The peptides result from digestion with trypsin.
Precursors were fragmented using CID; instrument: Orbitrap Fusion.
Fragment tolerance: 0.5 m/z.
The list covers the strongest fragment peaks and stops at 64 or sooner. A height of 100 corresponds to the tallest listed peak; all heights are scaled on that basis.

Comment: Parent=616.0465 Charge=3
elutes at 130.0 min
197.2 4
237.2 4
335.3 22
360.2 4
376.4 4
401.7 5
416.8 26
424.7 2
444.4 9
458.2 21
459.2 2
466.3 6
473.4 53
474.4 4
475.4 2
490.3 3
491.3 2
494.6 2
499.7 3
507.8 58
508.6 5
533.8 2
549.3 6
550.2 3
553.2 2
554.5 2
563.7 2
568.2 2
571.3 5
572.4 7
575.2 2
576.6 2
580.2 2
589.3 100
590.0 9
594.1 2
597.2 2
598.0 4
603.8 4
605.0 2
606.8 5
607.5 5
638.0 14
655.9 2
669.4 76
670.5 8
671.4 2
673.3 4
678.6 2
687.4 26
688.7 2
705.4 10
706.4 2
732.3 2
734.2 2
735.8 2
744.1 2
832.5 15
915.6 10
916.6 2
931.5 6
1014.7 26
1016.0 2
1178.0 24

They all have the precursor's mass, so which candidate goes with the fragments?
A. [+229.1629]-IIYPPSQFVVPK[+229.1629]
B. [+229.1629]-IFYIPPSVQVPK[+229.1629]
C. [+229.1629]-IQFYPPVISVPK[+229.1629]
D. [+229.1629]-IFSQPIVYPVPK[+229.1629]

Choice D ([+229.1629]-IFSQPIVYPVPK[+229.1629]).

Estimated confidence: 99%
Fragment matches: b_8++ (589.3); y_4 (669.4); b_7++ (507.8); y_2 (473.4); b_4-H2O or b_10++ (687.4); y_5++ (416.8); b_7 (1014.7); y_4++ (335.3); b_6++ (458.2); y_5 (832.5); b_9++ (638.0); b_4 (705.4); b_6 (915.6); y_4 M+1 (670.5); y_3 (572.4); a_3 (549.3); y_6++ (466.3); y_6 (931.5); y_8++ (571.3); y_1 (376.4); y_2 M+1 (474.4); y_2++ (237.2); b_2 (490.3); b_6 M+1 (916.6); b_4 M+1 (706.4)